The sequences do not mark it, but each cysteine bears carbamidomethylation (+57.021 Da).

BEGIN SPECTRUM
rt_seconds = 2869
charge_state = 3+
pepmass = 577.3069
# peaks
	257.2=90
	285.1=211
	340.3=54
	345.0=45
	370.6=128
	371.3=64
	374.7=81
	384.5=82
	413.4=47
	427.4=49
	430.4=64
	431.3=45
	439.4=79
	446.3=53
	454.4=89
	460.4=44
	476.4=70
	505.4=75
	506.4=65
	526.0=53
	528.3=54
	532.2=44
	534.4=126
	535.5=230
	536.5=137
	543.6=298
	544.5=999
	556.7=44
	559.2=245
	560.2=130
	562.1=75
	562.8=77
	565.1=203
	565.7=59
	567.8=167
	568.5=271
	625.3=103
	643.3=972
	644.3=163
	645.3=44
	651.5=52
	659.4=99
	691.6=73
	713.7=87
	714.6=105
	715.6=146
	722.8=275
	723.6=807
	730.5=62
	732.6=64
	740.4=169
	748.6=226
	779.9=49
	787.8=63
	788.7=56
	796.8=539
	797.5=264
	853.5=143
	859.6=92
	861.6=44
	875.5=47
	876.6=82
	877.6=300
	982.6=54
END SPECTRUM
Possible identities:
1) HFGSVDPIEGTK(+8)PTTK(+8) [99%]
Formula: C64[13C]12H120N16[15N]4O25
Precursor error: -1.7 ppm
Cleavages seen: 10 of 15
Taxon: Staphylococcus aureus
Stretches of unproven order: G3-S4, T11-K12, P13-K16
Peak assignments: 454.4 y4+, 691.6 y6+, 748.6 y7+, 877.6 y8+, 439.4 y8++, 544.5 y10++, 651.5 y12++, 723.6 y14++, 796.8 y15++, 285.1 b2+, 528.3 b5+, 643.3 b6+, 740.4 b7+, 853.5 b8+, 427.4 b8++, 982.6 b9+, 340.3 y3-NH3+, 730.5 y7-H2O+, 859.6 y8-H2O+, 535.5 y10-H2O++, 714.6 y14-H2O++, 625.3 b6-H2O+, 257.2 a2+, 644.3 b6+ iso1

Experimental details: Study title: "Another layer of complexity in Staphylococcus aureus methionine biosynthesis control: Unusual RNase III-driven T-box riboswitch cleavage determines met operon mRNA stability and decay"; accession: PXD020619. The material is from Staphylococcus aureus subsp. aureus str. Newman. Protease: trypsin. Dissociation method: CID. MS2 resolution: low (0.5 m/z tolerance).